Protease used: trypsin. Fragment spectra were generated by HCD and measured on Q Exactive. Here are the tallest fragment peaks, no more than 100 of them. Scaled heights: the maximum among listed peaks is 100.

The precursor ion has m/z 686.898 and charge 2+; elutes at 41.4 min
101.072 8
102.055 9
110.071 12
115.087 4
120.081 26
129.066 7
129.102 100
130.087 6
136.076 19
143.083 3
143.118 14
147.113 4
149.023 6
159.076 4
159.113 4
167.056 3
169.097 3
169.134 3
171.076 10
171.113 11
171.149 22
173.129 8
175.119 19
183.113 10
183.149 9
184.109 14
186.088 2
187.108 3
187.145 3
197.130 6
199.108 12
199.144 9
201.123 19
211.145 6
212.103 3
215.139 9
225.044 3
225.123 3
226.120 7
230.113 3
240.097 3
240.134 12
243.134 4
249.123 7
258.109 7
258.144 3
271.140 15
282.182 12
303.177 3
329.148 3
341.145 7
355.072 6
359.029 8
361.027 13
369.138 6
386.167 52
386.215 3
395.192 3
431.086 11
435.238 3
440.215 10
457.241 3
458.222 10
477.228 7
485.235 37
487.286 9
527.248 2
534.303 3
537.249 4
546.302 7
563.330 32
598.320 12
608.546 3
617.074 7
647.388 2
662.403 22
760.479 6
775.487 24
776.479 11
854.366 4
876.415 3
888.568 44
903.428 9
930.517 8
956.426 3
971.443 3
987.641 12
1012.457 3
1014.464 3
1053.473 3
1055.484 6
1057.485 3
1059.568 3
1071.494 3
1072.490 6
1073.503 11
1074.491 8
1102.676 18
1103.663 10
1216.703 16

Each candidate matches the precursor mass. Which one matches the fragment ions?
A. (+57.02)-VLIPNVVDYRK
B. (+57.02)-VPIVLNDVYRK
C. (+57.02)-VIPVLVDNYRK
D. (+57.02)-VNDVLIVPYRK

D
Looking at matched b and y ions, we get 2 for A, 2 for B, 2 for C and 12 for D.

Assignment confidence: 90%
Fragment ions: 147.113: y(1)+, 563.330: y(4)+, 662.403: y(5)+, 775.487: y(6)+, 888.568: y(7)+, 987.641: y(8)+, 1102.676: y(9)+, 1216.703: y(10)+, 271.140: b(2)+, 386.167: b(3)+, 485.235: b(4)+, 598.320: b(5)+, 130.087: y(1)-NH3+, 546.302: y(4)-NH3+, 369.138: b(3)-NH3+, 129.102: a(1)+, 457.241: a(4)+, 169.134: int(VP-CO), 197.130: int(VP), 329.148: int(NDV), 136.076: imm(Y)